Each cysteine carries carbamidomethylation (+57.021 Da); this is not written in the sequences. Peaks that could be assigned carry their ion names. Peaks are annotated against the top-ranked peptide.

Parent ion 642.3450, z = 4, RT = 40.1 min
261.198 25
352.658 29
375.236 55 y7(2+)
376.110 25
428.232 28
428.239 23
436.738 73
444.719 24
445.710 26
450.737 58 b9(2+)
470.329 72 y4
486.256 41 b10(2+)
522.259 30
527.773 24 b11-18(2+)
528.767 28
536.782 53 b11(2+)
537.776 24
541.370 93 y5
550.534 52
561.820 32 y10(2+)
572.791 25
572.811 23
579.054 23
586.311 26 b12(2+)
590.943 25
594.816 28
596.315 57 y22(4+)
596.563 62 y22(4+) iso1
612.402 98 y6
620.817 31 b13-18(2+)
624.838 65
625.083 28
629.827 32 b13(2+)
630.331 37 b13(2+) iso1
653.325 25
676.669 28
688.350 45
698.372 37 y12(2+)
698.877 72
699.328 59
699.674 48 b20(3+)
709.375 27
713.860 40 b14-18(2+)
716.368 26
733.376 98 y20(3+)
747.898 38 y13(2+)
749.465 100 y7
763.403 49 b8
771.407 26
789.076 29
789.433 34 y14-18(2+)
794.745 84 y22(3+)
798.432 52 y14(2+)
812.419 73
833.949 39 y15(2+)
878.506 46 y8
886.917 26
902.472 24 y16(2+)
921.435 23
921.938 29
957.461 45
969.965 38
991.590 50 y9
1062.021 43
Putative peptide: AIAIHEAGHATVSWMLEHAAPLIK, probability 99%
Modified residues: none
Elemental formula: C117H184N32O31S
Theoretical neutral mass: 2565.3526 Da
Precursor mass error: -0.7 ppm
Intensity explained: 55%
Bonds covered: 15 of 23
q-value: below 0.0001
Residues the ladder does not order: A1-I2, A3-I4, H5-G8, P21-K24

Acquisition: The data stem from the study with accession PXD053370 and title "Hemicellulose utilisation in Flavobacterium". Species: Flavobacterium sp. F52. Recorded for this sample: material: whole cells; medium: minimal A medium with glucose. Proteins were digested with trypsin. Spectrometer: Orbitrap Fusion.